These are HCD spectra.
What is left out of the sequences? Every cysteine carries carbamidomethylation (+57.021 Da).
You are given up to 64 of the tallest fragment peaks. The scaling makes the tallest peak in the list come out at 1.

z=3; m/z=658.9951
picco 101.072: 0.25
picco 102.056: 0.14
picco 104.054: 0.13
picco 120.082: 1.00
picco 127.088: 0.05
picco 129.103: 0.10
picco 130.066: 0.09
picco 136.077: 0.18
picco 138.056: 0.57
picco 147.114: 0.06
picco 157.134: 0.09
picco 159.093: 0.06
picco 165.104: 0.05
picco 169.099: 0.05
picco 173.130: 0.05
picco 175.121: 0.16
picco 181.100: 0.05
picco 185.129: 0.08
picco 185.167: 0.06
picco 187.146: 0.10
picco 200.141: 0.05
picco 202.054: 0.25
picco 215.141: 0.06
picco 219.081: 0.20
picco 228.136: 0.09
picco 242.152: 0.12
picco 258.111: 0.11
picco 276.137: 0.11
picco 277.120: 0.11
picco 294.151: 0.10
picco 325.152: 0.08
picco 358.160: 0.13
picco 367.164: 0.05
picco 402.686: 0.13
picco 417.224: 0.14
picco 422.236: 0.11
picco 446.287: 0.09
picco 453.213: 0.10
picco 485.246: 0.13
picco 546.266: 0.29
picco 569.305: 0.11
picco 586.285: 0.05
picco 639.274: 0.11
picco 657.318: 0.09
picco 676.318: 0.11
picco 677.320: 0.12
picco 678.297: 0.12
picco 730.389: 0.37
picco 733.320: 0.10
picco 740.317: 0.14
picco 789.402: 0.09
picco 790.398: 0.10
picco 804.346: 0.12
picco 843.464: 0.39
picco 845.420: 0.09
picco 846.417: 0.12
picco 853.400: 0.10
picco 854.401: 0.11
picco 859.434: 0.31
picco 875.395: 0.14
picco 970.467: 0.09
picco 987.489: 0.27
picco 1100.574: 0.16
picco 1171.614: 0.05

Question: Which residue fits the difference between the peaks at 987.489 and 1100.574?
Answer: Observed 113.085, residue mass 113.084, matched to leucine or isoleucine (L/I).

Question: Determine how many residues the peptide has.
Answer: Length: 20 residues.

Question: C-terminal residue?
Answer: It is arginine (R).

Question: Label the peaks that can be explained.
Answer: 175.121 y1 +R, 417.224 y4 +NAG, 546.266 y5 +E, 730.389 y7 +AL, 859.434 y8 +E, 987.489 y9 +Q, 1100.574 y10 +L, 1171.614 y11 +A, 219.081 b2 +AM[Oxidation], 733.320 b8, 875.395 b10 +AA, 485.246 y9-H2O(2+), 970.467 b11-H2O, 101.072 immonium Q, 102.056 immonium E, 104.054 immonium M

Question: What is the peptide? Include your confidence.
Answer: AM[Oxidation]PASTSAAALQEALENAGR [99%]

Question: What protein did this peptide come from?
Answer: Nuclear pore complex protein Nup155 (NUP155, O75694), residues 9 to 28.

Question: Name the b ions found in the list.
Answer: b2, b8 and b10.